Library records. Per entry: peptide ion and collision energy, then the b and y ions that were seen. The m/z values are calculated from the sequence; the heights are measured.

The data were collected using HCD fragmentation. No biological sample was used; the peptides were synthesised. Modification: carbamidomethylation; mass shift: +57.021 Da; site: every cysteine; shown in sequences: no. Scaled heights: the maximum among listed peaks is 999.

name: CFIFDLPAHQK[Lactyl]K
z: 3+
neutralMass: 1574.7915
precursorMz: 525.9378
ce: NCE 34
Mz: [147.11, 306.68, 342.20, 347.23, 390.72, 447.26, 475.29, 578.31, 612.35, 634.85, 683.38, 780.44, 893.52, 1008.55, 1155.62]
I: [243, 97, 46, 135, 514, 232, 97, 188, 301, 75, 193, 999, 157, 229, 114]
assignment: ["y(1)+", "y(4)++", "y(5)++", "y(2)+", "y(6)++", "y(7)++", "y(3)+", "y(9)++", "y(4)+", "y(10)++", "y(5)+", "y(6)+", "y(7)+", "y(8)+", "y(9)+"]

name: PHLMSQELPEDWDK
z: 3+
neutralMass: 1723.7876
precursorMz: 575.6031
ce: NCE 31
Mz: [147.11, 235.12, 240.13, 262.14, 347.67, 348.20, 395.17, 448.22, 479.24, 563.25, 566.28, 639.30, 692.29, 694.33, 789.34, 823.38, 902.43, 936.46]
I: [191, 277, 25, 185, 23, 87, 360, 79, 45, 212, 179, 29, 112, 223, 999, 523, 29, 75]
assignment: ["y(1)+", "b(2)+", "b(4)++", "y(2)+", "b(6)++", "b(3)+", "y(6)++", "y(3)+", "b(4)+", "y(4)+", "b(5)+", "b(11)++", "y(5)+", "b(6)+", "y(6)+", "b(7)+", "y(7)+", "b(8)+"]

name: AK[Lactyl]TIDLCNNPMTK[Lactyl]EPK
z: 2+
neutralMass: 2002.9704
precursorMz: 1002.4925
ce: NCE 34
Mz: [147.11, 244.17, 272.16, 373.21, 573.32, 601.32, 674.37, 902.47, 1016.51, 1102.52, 1130.55]
I: [185, 738, 999, 874, 241, 143, 348, 911, 189, 55, 222]
assignment: ["y(1)+", "y(2)+", "b(2)+", "y(3)+", "y(4)+", "b(5)+", "y(5)+", "y(7)+", "y(8)+", "b(9)+", "y(9)+"]

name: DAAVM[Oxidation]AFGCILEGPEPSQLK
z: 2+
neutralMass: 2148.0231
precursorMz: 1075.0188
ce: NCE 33
Mz: [147.11, 187.07, 258.11, 260.20, 357.18, 388.26, 475.29, 504.21, 572.34, 575.25, 722.32, 798.44, 855.46, 984.50, 1097.58, 1210.67, 1427.72]
I: [138, 301, 527, 62, 234, 39, 60, 101, 999, 167, 77, 195, 679, 320, 319, 147, 148]
assignment: ["y(1)+", "b(2)+", "b(3)+", "y(2)+", "b(4)+", "y(3)+", "y(4)+", "b(5)+", "y(5)+", "b(6)+", "b(7)+", "y(7)+", "y(8)+", "y(9)+", "y(10)+", "y(11)+", "y(13)+"]

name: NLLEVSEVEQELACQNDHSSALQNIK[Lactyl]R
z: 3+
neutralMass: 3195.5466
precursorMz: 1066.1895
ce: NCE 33
Mz: [175.12, 228.13, 341.22, 375.24, 470.26, 488.32, 602.36, 730.42, 843.50, 914.54, 1001.57, 1088.61, 1225.66, 1340.69, 1454.73, 1454.74, 1582.79]
I: [502, 999, 807, 230, 456, 139, 234, 356, 243, 212, 365, 729, 488, 195, 333, 333, 114]
assignment: ["y(1)+", "b(2)+", "b(3)+", "y(2)+", "b(4)+", "y(3)+", "y(4)+", "y(5)+", "y(6)+", "y(7)+", "y(8)+", "y(9)+", "y(10)+", "y(11)+", "y(12)+", "b(13)+", "y(13)+"]

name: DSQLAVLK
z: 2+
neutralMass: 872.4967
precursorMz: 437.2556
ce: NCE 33
Mz: [147.11, 203.07, 260.20, 272.20, 331.12, 359.27, 430.30, 515.25, 543.39, 671.45]
I: [704, 562, 999, 120, 108, 356, 592, 36, 559, 279]
assignment: ["y(1)+", "b(2)+", "y(2)+", "y(5)++", "b(3)+", "y(3)+", "y(4)+", "b(5)+", "y(5)+", "y(6)+"]

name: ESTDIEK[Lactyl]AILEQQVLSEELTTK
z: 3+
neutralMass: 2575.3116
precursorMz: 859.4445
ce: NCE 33
Mz: [147.11, 217.08, 248.16, 349.21, 433.16, 462.29, 546.24, 591.33, 675.28, 720.38, 807.41, 875.40, 885.46, 920.49, 946.44, 1019.56, 1059.52, 1147.62, 1172.60, 1275.68, 1404.72, 1517.81]
I: [259, 157, 148, 278, 124, 159, 100, 153, 95, 167, 783, 136, 50, 999, 347, 521, 257, 217, 71, 102, 187, 72]
assignment: ["y(1)+", "b(2)+", "y(2)+", "y(3)+", "b(4)+", "y(4)+", "b(5)+", "y(5)+", "b(6)+", "y(6)+", "y(7)+", "b(7)+", "b(15)++", "y(8)+", "b(8)+", "y(9)+", "b(9)+", "y(10)+", "b(10)+", "y(11)+", "y(12)+", "y(13)+"]

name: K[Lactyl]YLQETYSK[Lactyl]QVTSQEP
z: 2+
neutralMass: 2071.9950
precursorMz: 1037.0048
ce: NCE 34
Mz: [116.07, 364.19, 477.27, 605.33, 734.37, 835.42, 1339.64]
I: [337, 999, 886, 319, 478, 305, 278]
assignment: ["y(1)+", "b(2)+", "b(3)+", "b(4)+", "b(5)+", "b(6)+", "y(11)+"]

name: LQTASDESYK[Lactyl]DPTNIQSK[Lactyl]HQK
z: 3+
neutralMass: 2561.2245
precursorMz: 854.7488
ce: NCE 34
Mz: [147.11, 242.15, 275.17, 343.20, 412.23, 612.35, 626.84, 684.35, 699.38, 784.41, 827.44, 909.46, 940.52, 1054.56, 1110.52, 1252.66, 1367.69, 1567.81]
I: [163, 585, 87, 183, 321, 90, 224, 53, 314, 56, 297, 75, 199, 196, 144, 999, 356, 105]
assignment: ["y(1)+", "b(2)+", "y(2)+", "b(3)+", "y(3)+", "y(4)+", "y(10)++", "y(11)++", "y(5)+", "y(12)++", "y(6)+", "y(14)++", "y(7)+", "y(8)+", "y(18)++", "y(10)+", "y(11)+", "y(12)+"]

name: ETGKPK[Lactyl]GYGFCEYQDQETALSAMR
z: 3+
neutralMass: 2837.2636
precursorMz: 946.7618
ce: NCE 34
Mz: [175.12, 231.10, 306.16, 377.20, 416.21, 464.23, 467.24, 577.31, 648.35, 713.38, 749.40, 770.40, 878.44, 933.47, 990.49, 1006.50, 1121.53, 1137.56, 1249.58, 1412.65, 1541.69]
I: [582, 74, 161, 224, 36, 643, 37, 404, 477, 93, 849, 51, 680, 84, 277, 685, 999, 119, 411, 254, 41]
assignment: ["y(1)+", "b(2)+", "y(2)+", "y(3)+", "b(4)+", "y(4)+", "b(8)++", "y(5)+", "y(6)+", "b(6)+", "y(7)+", "b(7)+", "y(8)+", "b(8)+", "b(9)+", "y(9)+", "y(10)+", "b(10)+", "y(11)+", "y(12)+", "y(13)+"]

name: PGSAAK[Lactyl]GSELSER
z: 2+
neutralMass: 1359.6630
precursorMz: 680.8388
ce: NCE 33
Mz: [155.08, 175.12, 242.11, 304.16, 313.15, 384.19, 391.19, 489.25, 504.28, 524.77, 584.30, 603.80, 632.31, 633.32, 641.33, 720.35, 777.37, 857.40, 970.48, 977.49, 1048.53, 1057.52, 1119.56, 1186.56, 1206.60, 1263.62]
I: [170, 172, 260, 39, 207, 163, 81, 42, 109, 28, 95, 8, 9, 66, 14, 138, 999, 48, 16, 580, 524, 7, 211, 6, 223, 381]
assignment: ["b(2)+", "y(1)+", "b(3)+", "y(2)+", "b(4)+", "b(5)+", "y(3)+", "y(8)++", "y(4)+", "y(9)++", "b(6)+", "y(11)++", "y(12)++", "y(5)+", "b(7)+", "y(6)+", "y(7)+", "b(9)+", "b(10)+", "y(8)+", "y(9)+", "b(11)+", "y(10)+", "b(12)+", "y(11)+", "y(12)+"]

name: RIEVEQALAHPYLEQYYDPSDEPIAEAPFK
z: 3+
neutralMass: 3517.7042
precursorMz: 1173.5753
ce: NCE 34
Mz: [147.11, 294.18, 391.23, 399.24, 413.72, 462.27, 574.31, 591.31, 622.84, 627.35, 662.35, 704.37, 755.40, 760.91, 825.44, 826.44, 872.49, 889.47, 939.53, 971.00, 1001.53, 1010.56, 1052.53, 1110.04, 1116.56, 1147.62, 1203.59, 1300.64, 1324.12, 1415.67, 1578.73, 1741.80]
I: [151, 151, 587, 60, 95, 277, 249, 66, 87, 96, 175, 214, 48, 174, 257, 303, 205, 263, 208, 93, 109, 734, 53, 324, 44, 999, 58, 463, 71, 102, 65, 81]
assignment: ["y(1)+", "y(2)+", "y(3)+", "b(3)+", "b(7)++", "y(4)+", "b(10)++", "y(5)+", "b(11)++", "b(5)+", "y(6)+", "b(12)++", "b(6)+", "b(13)++", "b(14)++", "b(7)+", "y(8)+", "b(15)++", "b(8)+", "b(16)++", "y(9)+", "b(9)+", "b(17)++", "b(18)++", "y(10)+", "b(10)+", "y(11)+", "y(12)+", "b(22)++", "y(13)+", "y(14)+", "y(15)+"]

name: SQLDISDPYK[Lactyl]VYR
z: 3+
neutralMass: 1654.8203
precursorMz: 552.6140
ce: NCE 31
Mz: [175.12, 216.10, 329.18, 338.18, 437.25, 444.21, 449.25, 506.76, 550.27, 557.29, 606.82, 610.30, 637.37, 664.33, 759.35, 800.43, 856.40, 897.48, 1012.51, 1099.54]
I: [320, 999, 361, 74, 235, 110, 246, 14, 33, 93, 20, 5, 267, 39, 46, 88, 43, 232, 26, 34]
assignment: ["y(1)+", "b(2)+", "b(3)+", "y(2)+", "y(3)+", "b(4)+", "y(6)++", "y(7)++", "y(8)++", "b(5)+", "y(9)++", "b(10)++", "y(4)+", "y(10)++", "b(7)+", "y(5)+", "b(8)+", "y(6)+", "y(7)+", "y(8)+"]

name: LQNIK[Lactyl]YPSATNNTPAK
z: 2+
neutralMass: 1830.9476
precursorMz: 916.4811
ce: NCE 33
Mz: [147.11, 218.15, 242.15, 315.20, 356.19, 416.25, 469.28, 530.29, 644.34, 669.39, 745.38, 816.42, 832.46, 903.45, 1000.51, 1163.57, 1363.69, 1476.77, 1590.81]
I: [37, 33, 478, 164, 650, 50, 109, 60, 79, 65, 75, 58, 30, 59, 999, 477, 250, 45, 75]
assignment: ["y(1)+", "y(2)+", "b(2)+", "y(3)+", "b(3)+", "y(4)+", "b(4)+", "y(5)+", "y(6)+", "b(5)+", "y(7)+", "y(8)+", "b(6)+", "y(9)+", "y(10)+", "y(11)+", "y(12)+", "y(13)+", "y(14)+"]